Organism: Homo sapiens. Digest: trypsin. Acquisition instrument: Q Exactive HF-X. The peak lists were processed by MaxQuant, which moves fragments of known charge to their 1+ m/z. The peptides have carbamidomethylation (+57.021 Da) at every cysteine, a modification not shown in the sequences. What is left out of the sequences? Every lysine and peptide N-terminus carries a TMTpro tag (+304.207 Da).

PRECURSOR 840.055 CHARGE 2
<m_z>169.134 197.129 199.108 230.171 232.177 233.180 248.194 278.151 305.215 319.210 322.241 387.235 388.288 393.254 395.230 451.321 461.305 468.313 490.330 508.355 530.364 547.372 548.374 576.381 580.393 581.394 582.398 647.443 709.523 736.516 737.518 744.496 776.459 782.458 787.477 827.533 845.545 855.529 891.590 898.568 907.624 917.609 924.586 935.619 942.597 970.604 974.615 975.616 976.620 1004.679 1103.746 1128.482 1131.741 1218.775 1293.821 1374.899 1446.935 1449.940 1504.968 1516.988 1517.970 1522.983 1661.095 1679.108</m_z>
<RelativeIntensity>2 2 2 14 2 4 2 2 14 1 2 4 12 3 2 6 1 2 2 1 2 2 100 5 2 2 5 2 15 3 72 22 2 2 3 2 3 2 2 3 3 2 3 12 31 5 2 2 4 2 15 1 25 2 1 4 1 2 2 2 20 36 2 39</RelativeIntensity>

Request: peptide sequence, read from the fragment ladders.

Precursor record: m/z 840.055 | charge 2+ | neutral mass 1678.095 Da.

y ladder (C-terminus first), start = water + proton (19.018):
y1 451.321: +432.303 = K(+304.21)
y2 548.374: +97.053 = P
y3 647.443: +99.069 = V
y4 744.496: +97.053 = P
y5 845.545: +101.049 = T
y6 942.597: +97.052 = P
MH+ - last y ion: 736.51 = K(+304.21) with the terminal +304.21

b series, read from the N-terminus, starting from a proton (1.007):
b1 737.518: +736.511 = K(+304.21) with the terminal +304.21
b3 935.619: +198.101 = a gap that may be P + T (this step gives no order)
b5 1131.741: +196.122 = a gap that may be P + V (this step gives no order)
What remains between the final b ion and the whole peptide (MH+, less water)? 529.35 = a gap that may be K(+304.21) + P (this step gives no order)

Sequence matched: KPTPVPK (theoretical mass 1678.096 Da).

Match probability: 0.99
Ion assignments: 169.13 [PV-CO internal], 197.13 [PV internal], 199.11 [PT internal], 305.22 [cleaved tag], 395.23 [PTPV internal], 451.32 [y1], 530.36 [y2-H2O], 548.37 [y2], 647.44 [y3], 709.52 [a1], 737.52 [b1], 744.50 [y4], 827.53 [y5-H2O], 845.55 [y5], 907.62 [a3], 917.61 [b3-H2O], 924.59 [y6-H2O], 935.62 [b3], 942.60 [y6], 1103.75 [a5], 1131.74 [b5], 1679.11 [precursor]